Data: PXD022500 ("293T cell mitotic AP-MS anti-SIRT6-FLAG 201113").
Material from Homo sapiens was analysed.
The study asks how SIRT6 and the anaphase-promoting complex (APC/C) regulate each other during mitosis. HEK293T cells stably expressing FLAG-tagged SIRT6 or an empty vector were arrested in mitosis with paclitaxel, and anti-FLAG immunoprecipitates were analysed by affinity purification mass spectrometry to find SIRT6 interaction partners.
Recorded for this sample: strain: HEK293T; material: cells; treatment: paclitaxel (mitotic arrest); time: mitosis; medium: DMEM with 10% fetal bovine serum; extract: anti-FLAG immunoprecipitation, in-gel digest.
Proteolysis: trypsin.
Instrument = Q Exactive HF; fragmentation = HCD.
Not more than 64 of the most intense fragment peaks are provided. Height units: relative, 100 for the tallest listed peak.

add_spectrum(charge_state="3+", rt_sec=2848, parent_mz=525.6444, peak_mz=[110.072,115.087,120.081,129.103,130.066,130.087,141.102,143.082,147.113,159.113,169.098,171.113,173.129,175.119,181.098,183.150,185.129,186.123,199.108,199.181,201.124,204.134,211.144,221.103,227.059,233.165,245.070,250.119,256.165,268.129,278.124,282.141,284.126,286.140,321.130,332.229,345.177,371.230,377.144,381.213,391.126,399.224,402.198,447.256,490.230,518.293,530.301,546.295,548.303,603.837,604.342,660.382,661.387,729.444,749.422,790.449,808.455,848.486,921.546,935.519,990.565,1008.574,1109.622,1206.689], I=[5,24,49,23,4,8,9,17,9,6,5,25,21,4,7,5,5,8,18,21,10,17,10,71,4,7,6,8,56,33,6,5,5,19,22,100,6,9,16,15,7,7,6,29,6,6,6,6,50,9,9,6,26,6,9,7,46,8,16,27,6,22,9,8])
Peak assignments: {"a2": 115.087, "imm(F)": 120.081, "y1-H2O": 129.103, "y1-NH3": 130.087, "b2": 143.082, "y1": 147.113, "b3": 256.165, "int PTS-H2O": 268.129, "int PTS": 286.140, "int LPTS": 399.224, "int TNK(+58.01)": 402.198, "y3": 447.256, "int PTSIF": 546.295, "y4": 548.303, "y10 2+": 603.837, "y10 2+ M+1": 604.342, "y11 2+": 660.382, "y5": 661.387, "y6-H2O": 790.449, "y6": 808.455, "y7": 921.546, "y8-H2O": 990.565, "y8": 1008.574, "y9": 1109.622}
Matches:
#1 AAILPTSIFLTNK(+58.01)K | 75%